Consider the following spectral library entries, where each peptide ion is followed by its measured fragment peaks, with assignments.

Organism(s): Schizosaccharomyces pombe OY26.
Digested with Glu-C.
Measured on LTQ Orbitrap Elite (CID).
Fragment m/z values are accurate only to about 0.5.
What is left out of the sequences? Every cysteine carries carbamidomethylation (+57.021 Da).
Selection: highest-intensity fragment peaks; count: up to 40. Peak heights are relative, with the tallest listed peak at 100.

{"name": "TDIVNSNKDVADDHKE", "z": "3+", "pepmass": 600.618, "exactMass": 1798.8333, "ions": [
  {"mz": 217.02, "ab": 8, "label": "b2"},
  {"mz": 330.14, "ab": 12, "label": "b3"},
  {"mz": 357.55, "ab": 5, "label": "y6 2+"},
  {"mz": 407.26, "ab": 11, "label": "y7 2+"},
  {"mz": 413.22, "ab": 17, "label": "y3"},
  {"mz": 494.34, "ab": 8, "label": "b9 2+"},
  {"mz": 528.06, "ab": 7},
  {"mz": 528.83, "ab": 35, "label": "y9 2+"},
  {"mz": 530.14, "ab": 6},
  {"mz": 564.52, "ab": 6},
  {"mz": 567.45, "ab": 8},
  {"mz": 612.61, "ab": 8},
  {"mz": 613.34, "ab": 5, "label": "b6-NH3"},
  {"mz": 621.10, "ab": 5},
  {"mz": 629.44, "ab": 15, "label": "y11 2+"},
  {"mz": 643.35, "ab": 11, "label": "y5"},
  {"mz": 644.53, "ab": 7},
  {"mz": 662.39, "ab": 8},
  {"mz": 663.21, "ab": 7},
  {"mz": 677.39, "ab": 14, "label": "y12-H2O 2+"},
  {"mz": 678.15, "ab": 19},
  {"mz": 686.58, "ab": 68, "label": "y12 2+"},
  {"mz": 687.42, "ab": 8},
  {"mz": 714.30, "ab": 32, "label": "y6"},
  {"mz": 715.25, "ab": 9, "label": "y6 M+1"},
  {"mz": 718.01, "ab": 5},
  {"mz": 718.93, "ab": 8},
  {"mz": 719.83, "ab": 5},
  {"mz": 727.66, "ab": 40},
  {"mz": 736.02, "ab": 100, "label": "y13 2+"},
  {"mz": 736.98, "ab": 12},
  {"mz": 783.80, "ab": 22},
  {"mz": 792.31, "ab": 42, "label": "y14 2+"},
  {"mz": 793.01, "ab": 63},
  {"mz": 800.88, "ab": 6},
  {"mz": 827.17, "ab": 9, "label": "b15 2+"},
  {"mz": 841.88, "ab": 5},
  {"mz": 850.22, "ab": 13, "label": "y15 2+"},
  {"mz": 987.45, "ab": 12, "label": "b9"},
  {"mz": 1058.48, "ab": 6}
]}
Est. probability: 99%

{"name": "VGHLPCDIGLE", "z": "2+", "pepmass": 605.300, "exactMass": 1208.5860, "ions": [
  {"mz": 261.23, "ab": 15, "label": "y2"},
  {"mz": 294.12, "ab": 25, "label": "b3"},
  {"mz": 318.21, "ab": 17, "label": "y3"},
  {"mz": 379.23, "ab": 12, "label": "a4"},
  {"mz": 407.29, "ab": 33, "label": "b4"},
  {"mz": 418.75, "ab": 7},
  {"mz": 424.31, "ab": 17},
  {"mz": 431.24, "ab": 9, "label": "y4"},
  {"mz": 461.36, "ab": 12},
  {"mz": 467.20, "ab": 13},
  {"mz": 475.41, "ab": 80, "label": "b9 2+"},
  {"mz": 480.89, "ab": 12},
  {"mz": 482.34, "ab": 18},
  {"mz": 486.25, "ab": 9, "label": "b5-H2O"},
  {"mz": 508.49, "ab": 10},
  {"mz": 509.54, "ab": 23},
  {"mz": 517.98, "ab": 65},
  {"mz": 523.20, "ab": 22},
  {"mz": 531.96, "ab": 67, "label": "b10 2+"},
  {"mz": 638.18, "ab": 15},
  {"mz": 664.29, "ab": 20, "label": "b6"},
  {"mz": 675.70, "ab": 17},
  {"mz": 680.29, "ab": 13},
  {"mz": 690.44, "ab": 10},
  {"mz": 713.53, "ab": 7},
  {"mz": 714.25, "ab": 26},
  {"mz": 756.81, "ab": 22},
  {"mz": 779.36, "ab": 31, "label": "b7"},
  {"mz": 780.59, "ab": 15},
  {"mz": 803.38, "ab": 64, "label": "y7"},
  {"mz": 804.39, "ab": 18, "label": "y7 M+1"},
  {"mz": 847.47, "ab": 9},
  {"mz": 892.47, "ab": 100, "label": "b8"},
  {"mz": 893.43, "ab": 41, "label": "b8 M+1"},
  {"mz": 931.35, "ab": 7, "label": "b9-H2O"},
  {"mz": 949.50, "ab": 98, "label": "b9"},
  {"mz": 950.48, "ab": 32, "label": "b9 M+1"},
  {"mz": 963.45, "ab": 15},
  {"mz": 1062.58, "ab": 57, "label": "b10"},
  {"mz": 1063.55, "ab": 29, "label": "b10 M+1"}
]}
Est. probability: 99%